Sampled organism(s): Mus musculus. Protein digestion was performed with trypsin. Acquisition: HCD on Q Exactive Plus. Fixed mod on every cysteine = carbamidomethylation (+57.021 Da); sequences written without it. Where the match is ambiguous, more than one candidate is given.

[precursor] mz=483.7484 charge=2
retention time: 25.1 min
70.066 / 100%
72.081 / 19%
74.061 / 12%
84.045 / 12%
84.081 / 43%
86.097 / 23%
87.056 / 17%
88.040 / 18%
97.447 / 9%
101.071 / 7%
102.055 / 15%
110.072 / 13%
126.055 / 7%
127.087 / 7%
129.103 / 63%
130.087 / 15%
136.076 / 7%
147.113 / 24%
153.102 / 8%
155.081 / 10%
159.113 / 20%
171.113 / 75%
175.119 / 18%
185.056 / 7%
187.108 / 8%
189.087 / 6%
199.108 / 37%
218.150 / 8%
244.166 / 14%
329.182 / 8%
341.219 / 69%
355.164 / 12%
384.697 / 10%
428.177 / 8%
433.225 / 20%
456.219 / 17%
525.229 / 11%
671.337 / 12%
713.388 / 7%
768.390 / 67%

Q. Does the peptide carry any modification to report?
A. Nope.

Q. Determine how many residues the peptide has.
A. 10 amino acid residues.

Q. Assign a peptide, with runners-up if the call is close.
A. TPPGSGEPPK
Reliability: very high, 99%

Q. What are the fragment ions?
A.
- y1, 147.113
- y2, 244.166
- y3, 341.219
- y7, 671.337
- y8, 768.390
- y8(2+), 384.697
- y9(2+), 433.225
- b2, 199.108
- y1-H2O, 129.103
- y1-NH3, 130.087
- a1, 74.061
- a2, 171.113
- int. PG-CO, 127.087
- int. PG, 155.081
- int. PGSGE, 428.177
- int. PPGSGE, 525.229
- Imm-P, 70.066
- Imm-E-H2O, 84.045
- Imm-K-NH3, 84.081
- Imm-E, 102.055

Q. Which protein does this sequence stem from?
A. Microtubule-associated protein tau (Mapt, P10637), residues 473 to 482.

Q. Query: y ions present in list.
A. y1, y2, y3, y7, y8 and y9.

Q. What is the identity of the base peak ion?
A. The signal at m/z 70.066 is annotated Imm-P: the immonium ion of proline.